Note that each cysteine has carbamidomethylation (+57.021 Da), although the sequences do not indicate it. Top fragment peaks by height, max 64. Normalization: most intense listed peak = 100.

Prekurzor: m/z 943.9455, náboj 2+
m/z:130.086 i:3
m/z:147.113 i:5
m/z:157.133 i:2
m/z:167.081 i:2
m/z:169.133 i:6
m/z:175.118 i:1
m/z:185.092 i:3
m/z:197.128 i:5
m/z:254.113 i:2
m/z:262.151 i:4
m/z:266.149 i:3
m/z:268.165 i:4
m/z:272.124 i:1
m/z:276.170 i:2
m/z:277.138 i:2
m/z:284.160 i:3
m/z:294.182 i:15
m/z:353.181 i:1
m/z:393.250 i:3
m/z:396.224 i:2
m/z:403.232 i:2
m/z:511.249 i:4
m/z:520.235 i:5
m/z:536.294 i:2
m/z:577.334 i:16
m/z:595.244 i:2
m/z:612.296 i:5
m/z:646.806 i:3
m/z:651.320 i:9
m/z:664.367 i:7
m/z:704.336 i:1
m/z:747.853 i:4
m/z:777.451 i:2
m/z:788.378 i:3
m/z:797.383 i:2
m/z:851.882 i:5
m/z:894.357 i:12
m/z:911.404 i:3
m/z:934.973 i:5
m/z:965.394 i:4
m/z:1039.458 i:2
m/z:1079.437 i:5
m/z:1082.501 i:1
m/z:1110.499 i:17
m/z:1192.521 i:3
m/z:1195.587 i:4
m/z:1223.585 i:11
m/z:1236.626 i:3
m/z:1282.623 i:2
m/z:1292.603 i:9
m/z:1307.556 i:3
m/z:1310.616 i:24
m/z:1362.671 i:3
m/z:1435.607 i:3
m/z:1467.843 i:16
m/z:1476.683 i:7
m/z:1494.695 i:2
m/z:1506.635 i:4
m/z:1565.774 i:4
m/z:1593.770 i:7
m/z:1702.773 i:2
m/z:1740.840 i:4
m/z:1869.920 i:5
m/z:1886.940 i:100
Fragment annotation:
- 175.118: y1 +R
- 262.151: y2 +S
- 595.244: y4 +W[Dioxidation]D
- 894.357: y7 +PSD
- 965.394: y8 +A
- 1079.437: y9 +N
- 1192.521: y10 +L
- 1307.556: y11 +D
- 1435.607: y12 +Q
- 1506.635: y13 +A
- 1702.773: y15 +PV
- 851.882: y15++
- 157.133: a2
Match: AIPVAQDLNAPSDW[Dioxidation]DSR [tentative]
Precursor neutral mass: 1885.876 Da

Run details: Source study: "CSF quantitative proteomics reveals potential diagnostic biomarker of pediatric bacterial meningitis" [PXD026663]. Sample from Homo sapiens. Experimental condition: material: cerebrospinal fluid. The sample was digested using trypsin. Tandem mass spectra were obtained on Q Exactive. These are deconvoluted peaks, so an ion of higher charge, the precursor included, can appear at its 1+ m/z.